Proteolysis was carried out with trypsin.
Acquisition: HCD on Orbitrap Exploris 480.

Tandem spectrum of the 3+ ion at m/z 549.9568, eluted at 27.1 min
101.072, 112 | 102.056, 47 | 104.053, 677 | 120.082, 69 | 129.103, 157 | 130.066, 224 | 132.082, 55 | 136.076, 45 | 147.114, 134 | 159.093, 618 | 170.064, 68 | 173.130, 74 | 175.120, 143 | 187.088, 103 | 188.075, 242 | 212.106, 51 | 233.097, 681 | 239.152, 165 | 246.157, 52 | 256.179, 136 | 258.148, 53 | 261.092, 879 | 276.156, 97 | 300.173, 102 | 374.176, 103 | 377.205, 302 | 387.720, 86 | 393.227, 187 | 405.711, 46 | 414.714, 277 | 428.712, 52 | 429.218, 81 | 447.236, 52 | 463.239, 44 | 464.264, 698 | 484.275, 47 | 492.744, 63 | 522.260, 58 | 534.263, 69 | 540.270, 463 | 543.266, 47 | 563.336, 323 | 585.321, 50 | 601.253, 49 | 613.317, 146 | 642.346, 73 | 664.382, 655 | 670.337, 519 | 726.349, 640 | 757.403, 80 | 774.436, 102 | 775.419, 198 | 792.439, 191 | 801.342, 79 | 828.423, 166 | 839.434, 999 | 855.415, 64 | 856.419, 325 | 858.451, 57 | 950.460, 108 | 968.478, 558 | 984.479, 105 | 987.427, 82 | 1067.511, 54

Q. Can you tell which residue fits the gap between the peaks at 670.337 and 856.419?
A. The peaks are 186.082 apart, matching tryptophan (W) with residue mass 186.079.

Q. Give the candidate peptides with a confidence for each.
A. VRPMEGWQTVAFAR
ID confidence: 99%

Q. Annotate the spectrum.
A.
* 101.072 = Imm-Q
* 102.056 = Imm-E
* 104.053 = Imm-M
* 120.082 = Imm-F
* 159.093 = Imm-W
* 175.120 = y1
* 239.152 = b2-17
* 246.157 = y2
* 256.179 = b2
* 387.720 = y7-18^2+
* 393.227 = y3
* 428.712 = b7^2+
* 447.236 = y4-17
* 464.264 = y4
* 484.275 = b4
* 492.744 = b8^2+
* 534.263 = b9-18^2+
* 543.266 = b9^2+
* 563.336 = y5
* 585.321 = a5
* 613.317 = b5
* 642.346 = a6
* 664.382 = y6
* 670.337 = b6
* 774.436 = y7-18
* 775.419 = y7-17
* 792.439 = y7
* 828.423 = a7
* 856.419 = b7
* 984.479 = b8
* 1067.511 = b9-18
Probable co-eluting peptide: MELWYTEK/2 at m/z 550.26, with y1 147.114, b2 261.092, y2 276.156, b3 374.176, y3 377.205, y4 540.270, y5 726.349, y6 839.434, y7 968.478